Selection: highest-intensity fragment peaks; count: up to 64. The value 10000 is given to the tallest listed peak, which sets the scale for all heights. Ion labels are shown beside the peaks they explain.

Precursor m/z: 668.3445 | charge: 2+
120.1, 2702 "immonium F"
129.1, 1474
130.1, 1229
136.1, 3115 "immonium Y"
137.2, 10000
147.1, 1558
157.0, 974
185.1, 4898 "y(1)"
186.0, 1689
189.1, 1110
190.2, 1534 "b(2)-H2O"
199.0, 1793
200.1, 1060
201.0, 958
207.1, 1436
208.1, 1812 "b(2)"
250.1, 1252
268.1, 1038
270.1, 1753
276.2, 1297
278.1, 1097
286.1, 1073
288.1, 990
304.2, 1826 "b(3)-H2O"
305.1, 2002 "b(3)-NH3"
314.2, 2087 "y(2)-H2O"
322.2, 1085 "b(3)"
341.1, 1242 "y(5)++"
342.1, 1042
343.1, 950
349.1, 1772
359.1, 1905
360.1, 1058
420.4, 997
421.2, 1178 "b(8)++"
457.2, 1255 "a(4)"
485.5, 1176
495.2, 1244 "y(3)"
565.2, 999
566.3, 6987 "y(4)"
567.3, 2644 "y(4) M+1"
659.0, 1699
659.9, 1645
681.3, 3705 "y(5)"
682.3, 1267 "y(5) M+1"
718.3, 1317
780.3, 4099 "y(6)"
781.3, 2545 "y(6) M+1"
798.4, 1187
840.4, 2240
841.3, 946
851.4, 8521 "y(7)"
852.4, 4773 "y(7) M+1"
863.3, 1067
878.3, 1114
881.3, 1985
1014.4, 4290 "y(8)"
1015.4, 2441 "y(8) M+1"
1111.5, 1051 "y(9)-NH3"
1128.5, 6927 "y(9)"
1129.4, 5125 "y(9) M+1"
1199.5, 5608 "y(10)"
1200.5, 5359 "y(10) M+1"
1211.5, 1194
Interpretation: K(+8)ANYAVDAYFR(+10) - firm
Mass error: +0.5 ppm
Intensity explained: 62%
Bond coverage: 9 of 10

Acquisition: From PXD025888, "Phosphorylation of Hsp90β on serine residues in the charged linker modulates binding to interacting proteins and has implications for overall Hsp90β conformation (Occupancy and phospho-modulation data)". The sample under study is from Homo sapiens. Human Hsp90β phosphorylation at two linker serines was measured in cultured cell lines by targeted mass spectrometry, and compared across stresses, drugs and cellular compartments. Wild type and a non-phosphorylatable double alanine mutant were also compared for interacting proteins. Recorded on Orbitrap Fusion. MS2 resolution: low (0.5 m/z tolerance).